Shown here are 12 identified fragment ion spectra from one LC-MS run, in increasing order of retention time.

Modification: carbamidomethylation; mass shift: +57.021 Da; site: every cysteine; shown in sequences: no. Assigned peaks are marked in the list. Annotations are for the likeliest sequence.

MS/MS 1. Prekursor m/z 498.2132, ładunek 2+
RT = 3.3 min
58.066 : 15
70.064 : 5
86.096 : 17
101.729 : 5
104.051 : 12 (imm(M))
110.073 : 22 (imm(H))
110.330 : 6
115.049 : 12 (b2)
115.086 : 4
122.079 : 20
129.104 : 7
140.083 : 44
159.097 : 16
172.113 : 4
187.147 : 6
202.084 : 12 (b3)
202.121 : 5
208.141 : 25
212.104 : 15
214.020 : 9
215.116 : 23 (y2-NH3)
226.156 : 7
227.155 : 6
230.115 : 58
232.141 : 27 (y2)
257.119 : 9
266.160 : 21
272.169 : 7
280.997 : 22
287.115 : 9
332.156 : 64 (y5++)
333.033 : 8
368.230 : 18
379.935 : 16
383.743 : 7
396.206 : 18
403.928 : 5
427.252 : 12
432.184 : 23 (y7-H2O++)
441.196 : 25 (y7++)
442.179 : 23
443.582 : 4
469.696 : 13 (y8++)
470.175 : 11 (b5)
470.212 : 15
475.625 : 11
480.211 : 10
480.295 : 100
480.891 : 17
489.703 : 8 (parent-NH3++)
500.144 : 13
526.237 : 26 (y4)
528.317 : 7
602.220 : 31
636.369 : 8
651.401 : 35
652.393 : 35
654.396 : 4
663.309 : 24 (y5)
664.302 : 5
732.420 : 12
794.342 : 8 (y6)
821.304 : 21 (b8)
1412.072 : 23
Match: GGSMHMYGR
Confidence: 0.99

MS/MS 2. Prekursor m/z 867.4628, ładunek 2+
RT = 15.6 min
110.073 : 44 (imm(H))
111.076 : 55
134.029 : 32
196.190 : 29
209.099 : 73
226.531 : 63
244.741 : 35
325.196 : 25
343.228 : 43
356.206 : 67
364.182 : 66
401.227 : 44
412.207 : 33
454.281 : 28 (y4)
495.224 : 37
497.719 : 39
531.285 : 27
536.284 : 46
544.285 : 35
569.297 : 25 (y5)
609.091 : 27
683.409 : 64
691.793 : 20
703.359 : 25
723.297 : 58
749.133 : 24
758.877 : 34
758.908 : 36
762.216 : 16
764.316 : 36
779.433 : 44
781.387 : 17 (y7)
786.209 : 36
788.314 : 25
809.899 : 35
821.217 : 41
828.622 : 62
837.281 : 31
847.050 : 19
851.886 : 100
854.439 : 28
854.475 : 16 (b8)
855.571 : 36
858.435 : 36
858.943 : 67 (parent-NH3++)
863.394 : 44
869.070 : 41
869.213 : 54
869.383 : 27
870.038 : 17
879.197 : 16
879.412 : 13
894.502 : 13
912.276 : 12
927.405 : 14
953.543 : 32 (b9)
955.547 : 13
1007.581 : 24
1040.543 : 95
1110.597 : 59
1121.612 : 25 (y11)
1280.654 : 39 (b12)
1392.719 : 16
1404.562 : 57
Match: LLRDDVAAVPDDVHAK
Confidence: 0.90

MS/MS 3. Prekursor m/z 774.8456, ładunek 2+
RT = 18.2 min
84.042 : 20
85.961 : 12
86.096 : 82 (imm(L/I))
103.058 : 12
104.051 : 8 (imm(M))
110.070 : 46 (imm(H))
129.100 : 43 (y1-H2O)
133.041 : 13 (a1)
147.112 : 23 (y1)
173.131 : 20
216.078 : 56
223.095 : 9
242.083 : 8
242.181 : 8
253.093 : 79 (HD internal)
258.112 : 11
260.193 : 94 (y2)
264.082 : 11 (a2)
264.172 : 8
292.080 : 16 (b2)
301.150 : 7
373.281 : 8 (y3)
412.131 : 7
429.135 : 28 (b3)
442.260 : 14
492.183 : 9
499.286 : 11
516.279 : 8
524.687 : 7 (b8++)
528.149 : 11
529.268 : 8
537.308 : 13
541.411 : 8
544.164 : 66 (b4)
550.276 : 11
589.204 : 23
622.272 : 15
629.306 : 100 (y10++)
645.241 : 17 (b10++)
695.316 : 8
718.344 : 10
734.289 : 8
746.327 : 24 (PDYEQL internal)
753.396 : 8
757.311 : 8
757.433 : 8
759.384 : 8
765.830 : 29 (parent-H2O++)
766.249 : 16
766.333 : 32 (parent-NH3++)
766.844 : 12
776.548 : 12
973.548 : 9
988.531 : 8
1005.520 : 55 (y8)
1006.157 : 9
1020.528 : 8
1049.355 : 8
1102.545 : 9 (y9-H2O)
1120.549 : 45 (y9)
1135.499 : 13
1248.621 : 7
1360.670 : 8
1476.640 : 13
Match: CMHDPDYEQLLK
Confidence: 0.99

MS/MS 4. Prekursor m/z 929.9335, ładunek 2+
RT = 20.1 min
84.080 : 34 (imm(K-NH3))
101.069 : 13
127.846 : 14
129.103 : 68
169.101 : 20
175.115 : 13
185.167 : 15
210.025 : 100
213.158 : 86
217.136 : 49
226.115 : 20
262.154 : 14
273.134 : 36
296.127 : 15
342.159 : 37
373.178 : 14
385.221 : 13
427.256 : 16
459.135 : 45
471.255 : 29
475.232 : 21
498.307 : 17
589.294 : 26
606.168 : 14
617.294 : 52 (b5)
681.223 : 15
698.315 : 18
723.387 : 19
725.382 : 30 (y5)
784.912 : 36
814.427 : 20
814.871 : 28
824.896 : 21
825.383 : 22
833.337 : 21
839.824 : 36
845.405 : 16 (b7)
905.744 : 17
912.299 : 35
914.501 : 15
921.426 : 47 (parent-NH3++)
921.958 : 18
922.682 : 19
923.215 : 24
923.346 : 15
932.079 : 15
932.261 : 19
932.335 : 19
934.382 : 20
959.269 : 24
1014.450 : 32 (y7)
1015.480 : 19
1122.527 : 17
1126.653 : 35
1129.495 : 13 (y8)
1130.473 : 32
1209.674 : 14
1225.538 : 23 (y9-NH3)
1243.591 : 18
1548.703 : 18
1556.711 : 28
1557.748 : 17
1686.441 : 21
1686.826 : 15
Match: KEDMILDCELNWHR
Confidence: 0.90

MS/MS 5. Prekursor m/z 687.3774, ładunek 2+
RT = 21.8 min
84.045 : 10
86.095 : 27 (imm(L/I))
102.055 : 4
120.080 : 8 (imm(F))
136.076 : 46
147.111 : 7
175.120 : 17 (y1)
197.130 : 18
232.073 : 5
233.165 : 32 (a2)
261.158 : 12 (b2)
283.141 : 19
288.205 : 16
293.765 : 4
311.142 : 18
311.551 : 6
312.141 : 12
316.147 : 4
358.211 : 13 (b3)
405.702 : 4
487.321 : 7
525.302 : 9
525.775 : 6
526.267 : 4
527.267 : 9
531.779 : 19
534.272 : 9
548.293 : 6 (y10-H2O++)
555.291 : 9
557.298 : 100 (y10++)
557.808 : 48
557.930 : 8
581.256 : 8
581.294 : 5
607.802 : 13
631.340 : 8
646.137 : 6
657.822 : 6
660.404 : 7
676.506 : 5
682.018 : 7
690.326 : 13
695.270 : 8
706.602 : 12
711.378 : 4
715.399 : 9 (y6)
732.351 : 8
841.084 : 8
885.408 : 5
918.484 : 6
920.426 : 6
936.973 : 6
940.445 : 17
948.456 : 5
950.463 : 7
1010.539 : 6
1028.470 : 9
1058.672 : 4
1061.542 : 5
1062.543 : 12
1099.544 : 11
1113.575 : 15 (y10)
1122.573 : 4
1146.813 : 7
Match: LFPVSDQAILDR
Confidence: 0.90

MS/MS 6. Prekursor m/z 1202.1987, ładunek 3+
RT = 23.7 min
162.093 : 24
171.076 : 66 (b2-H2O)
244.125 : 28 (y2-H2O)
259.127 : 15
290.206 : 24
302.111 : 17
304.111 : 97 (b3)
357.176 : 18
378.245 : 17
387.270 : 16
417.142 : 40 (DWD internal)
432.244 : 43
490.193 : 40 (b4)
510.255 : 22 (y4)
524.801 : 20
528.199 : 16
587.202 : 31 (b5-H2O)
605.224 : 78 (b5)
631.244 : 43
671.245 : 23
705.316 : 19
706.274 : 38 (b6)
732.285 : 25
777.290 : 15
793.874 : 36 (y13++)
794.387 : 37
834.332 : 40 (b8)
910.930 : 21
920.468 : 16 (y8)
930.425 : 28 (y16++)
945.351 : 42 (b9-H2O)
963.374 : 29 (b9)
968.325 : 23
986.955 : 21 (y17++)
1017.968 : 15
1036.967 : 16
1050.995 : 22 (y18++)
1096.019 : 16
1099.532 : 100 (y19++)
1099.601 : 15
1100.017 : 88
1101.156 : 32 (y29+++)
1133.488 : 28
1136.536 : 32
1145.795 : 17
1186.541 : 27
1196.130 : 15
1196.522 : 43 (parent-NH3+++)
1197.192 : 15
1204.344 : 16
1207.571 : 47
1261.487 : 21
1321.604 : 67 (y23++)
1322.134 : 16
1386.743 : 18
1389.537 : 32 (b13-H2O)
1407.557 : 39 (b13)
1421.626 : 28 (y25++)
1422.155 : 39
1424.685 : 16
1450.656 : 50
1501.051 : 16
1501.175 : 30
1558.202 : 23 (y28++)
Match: STDWDTGAETEDVPQLSGEYEMDKPEALTFDK
Confidence: 0.90

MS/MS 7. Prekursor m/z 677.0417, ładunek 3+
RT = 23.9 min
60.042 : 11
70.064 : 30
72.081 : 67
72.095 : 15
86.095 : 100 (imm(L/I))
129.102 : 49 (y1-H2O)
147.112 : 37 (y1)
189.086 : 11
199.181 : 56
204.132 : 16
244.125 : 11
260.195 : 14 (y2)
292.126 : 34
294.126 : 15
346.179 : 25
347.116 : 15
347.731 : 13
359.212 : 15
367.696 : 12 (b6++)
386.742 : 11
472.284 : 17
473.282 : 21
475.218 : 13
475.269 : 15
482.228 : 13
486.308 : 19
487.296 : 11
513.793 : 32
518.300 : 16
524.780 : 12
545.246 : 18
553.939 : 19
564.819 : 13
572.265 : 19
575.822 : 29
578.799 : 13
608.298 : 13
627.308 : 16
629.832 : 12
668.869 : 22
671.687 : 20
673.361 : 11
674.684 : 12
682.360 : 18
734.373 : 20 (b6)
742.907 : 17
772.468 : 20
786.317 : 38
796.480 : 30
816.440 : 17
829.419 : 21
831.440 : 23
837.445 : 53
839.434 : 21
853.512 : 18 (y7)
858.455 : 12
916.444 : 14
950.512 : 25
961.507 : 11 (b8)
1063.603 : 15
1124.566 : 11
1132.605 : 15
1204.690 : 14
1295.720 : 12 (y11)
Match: TKDEFLINSQTIEHIIK
Confidence: 0.90

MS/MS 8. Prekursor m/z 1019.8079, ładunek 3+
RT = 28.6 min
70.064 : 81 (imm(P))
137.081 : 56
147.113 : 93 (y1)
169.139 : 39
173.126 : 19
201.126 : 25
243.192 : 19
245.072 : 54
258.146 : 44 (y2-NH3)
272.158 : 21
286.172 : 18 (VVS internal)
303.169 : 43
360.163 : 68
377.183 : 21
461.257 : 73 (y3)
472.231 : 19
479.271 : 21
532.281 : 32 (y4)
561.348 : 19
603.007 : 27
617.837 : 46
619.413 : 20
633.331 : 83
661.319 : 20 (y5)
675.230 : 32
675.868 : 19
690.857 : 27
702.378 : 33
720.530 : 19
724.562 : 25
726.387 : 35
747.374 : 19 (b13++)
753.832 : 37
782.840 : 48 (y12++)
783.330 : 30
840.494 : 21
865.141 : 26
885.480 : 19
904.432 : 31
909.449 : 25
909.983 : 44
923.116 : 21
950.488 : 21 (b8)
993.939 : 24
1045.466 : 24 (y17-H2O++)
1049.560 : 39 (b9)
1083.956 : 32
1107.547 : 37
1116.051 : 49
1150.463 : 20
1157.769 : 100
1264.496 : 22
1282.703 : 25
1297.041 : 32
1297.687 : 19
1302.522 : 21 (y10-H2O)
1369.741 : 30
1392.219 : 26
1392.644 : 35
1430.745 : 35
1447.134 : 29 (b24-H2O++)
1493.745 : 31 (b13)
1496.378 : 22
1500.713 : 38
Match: SFIKDYPVVSIEDPFDQDDWEAWQK
Confidence: 0.90

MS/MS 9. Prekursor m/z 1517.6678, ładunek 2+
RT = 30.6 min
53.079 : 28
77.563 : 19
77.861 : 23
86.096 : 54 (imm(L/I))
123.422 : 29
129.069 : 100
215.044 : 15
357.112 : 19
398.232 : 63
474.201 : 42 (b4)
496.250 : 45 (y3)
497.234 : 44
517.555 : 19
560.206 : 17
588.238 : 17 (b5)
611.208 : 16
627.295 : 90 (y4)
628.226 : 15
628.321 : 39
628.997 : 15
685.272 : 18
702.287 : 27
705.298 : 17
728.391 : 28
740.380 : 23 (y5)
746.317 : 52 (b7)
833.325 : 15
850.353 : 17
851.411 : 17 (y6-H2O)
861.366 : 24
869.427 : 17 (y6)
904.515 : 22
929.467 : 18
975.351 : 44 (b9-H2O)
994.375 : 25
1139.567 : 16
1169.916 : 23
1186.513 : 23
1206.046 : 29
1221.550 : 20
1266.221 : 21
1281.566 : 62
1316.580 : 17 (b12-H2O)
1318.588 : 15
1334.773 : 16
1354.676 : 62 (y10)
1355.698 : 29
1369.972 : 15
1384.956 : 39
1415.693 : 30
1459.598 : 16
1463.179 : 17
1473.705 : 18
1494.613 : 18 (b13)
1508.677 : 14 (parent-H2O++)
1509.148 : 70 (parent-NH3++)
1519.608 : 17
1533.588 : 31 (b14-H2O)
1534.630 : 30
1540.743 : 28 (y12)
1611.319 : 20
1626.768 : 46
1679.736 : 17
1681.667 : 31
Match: ACIENGTSCIDICGEPQFLELMYWK
Confidence: 0.90

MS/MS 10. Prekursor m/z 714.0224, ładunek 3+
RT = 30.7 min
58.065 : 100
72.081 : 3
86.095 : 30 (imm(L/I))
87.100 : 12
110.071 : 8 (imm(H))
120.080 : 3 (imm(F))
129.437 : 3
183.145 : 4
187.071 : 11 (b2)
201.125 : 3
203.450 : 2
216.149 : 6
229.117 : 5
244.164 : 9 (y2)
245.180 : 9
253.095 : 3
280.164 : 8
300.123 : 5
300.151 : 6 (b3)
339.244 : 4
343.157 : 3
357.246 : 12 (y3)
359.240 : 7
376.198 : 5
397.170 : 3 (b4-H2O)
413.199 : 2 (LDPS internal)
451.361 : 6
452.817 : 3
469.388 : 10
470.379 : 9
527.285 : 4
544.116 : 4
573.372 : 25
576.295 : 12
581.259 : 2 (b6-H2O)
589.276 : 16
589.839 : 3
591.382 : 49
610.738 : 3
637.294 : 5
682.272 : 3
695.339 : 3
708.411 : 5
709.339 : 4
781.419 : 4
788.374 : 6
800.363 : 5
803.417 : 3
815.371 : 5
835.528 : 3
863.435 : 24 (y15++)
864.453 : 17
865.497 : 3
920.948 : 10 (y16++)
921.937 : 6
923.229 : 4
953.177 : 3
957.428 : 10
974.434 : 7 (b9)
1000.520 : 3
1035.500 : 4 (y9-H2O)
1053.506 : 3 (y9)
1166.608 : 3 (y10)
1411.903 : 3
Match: ADLDPSLDFLDSLEHDIPK
Confidence: 0.90

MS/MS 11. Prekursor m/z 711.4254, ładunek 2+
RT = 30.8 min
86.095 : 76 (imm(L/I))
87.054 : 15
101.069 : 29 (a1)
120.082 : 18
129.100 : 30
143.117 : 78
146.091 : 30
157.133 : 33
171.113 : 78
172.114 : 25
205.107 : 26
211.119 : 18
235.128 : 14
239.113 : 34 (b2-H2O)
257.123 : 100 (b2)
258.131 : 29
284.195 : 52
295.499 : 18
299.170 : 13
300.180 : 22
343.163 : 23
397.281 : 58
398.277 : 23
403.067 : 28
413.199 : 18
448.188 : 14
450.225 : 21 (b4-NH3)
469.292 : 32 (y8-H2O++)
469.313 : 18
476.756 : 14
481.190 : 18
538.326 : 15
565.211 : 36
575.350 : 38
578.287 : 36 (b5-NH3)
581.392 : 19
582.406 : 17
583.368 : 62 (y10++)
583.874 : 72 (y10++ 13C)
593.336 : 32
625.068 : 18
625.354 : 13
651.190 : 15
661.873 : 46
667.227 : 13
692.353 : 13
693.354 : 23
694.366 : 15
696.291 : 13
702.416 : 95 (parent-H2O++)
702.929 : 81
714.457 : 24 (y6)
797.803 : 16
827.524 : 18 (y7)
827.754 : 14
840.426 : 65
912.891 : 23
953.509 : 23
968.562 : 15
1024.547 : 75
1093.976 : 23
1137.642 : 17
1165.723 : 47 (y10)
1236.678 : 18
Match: QQPIQLILEAIR
Confidence: 0.90

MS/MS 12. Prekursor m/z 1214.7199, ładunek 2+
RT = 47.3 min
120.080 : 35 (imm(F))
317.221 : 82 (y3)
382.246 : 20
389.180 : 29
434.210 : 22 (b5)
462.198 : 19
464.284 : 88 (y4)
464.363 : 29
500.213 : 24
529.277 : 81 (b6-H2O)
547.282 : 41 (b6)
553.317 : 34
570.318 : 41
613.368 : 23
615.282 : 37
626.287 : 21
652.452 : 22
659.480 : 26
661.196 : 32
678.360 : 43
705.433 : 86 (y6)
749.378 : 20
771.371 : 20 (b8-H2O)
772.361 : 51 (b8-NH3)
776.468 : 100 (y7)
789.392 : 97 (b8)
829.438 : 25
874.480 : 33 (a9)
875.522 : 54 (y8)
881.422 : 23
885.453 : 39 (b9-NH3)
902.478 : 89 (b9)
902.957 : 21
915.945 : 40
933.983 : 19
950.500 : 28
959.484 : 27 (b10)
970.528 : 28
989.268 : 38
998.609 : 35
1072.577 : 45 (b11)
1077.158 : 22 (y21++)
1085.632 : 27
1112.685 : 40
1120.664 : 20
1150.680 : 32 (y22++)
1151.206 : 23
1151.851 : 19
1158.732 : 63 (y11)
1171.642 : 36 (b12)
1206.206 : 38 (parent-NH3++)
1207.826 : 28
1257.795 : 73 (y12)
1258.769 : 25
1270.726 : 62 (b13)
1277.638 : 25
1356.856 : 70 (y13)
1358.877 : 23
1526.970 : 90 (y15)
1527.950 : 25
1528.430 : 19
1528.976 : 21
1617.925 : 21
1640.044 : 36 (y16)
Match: GAFGTLNQLGIVVGILVAQIFGLK
Confidence: 0.99

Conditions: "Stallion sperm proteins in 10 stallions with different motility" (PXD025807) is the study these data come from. Taxonomy: Equus caballus. Sperm proteins digested with trypsin; peptides separated on an AdvanceBio Peptide Mapping C18 column (65 min acetonitrile gradient) and analysed on an Agilent Q-TOF in positive ESI with auto MS/MS, label-free. Experimental condition: material: spermatozoa; method: reversed-phase UHPLC, positive ESI, Q-TOF, auto MS/MS, label-free. The proteins were cleaved with trypsin. Precursors were fragmented using CID.